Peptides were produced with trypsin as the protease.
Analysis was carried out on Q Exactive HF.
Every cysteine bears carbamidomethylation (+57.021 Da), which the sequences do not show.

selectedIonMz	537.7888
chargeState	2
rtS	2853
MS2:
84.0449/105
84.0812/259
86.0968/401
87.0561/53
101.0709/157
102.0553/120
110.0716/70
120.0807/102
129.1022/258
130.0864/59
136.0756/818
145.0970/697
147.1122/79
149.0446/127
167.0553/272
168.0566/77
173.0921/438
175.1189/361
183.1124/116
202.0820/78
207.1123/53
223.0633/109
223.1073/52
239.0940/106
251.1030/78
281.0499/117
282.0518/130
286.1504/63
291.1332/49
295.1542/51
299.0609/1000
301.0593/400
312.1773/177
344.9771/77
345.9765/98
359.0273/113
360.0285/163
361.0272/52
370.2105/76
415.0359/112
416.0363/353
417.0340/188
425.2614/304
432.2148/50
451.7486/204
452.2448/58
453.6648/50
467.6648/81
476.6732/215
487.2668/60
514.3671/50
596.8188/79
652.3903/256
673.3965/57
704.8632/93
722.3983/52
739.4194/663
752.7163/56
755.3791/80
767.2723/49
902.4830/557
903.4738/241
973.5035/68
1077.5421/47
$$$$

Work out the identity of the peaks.
Y immonium	136.0756
a2	145.0970
y6	739.4194
y7	902.4830
b2	173.0921
L/I immonium	86.0968
y1	175.1189
y3	425.2614
y5	652.3903
y7²⁺	451.7486
y2	312.1773
int(SN)	202.0820
int(YS)	251.1030
y6²⁺	370.2105
H immonium	110.0716
y8²⁺	487.2668
N immonium	87.0561
int(YS-CO)	223.1073
y6-NH3	722.3983
y2-NH3	295.1542

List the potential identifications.
- TAYSNLLHR [very high]

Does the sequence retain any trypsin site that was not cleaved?
None were missed.

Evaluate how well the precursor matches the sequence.
Calc. m/z 537.7882, error +1.2 ppm.

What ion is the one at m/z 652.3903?
That's y5 at m/z 652.3903, in other words the last 5 residues (NLLHR), charge 1+.

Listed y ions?
y1, y2, y3, y5, y6, y7 and y8.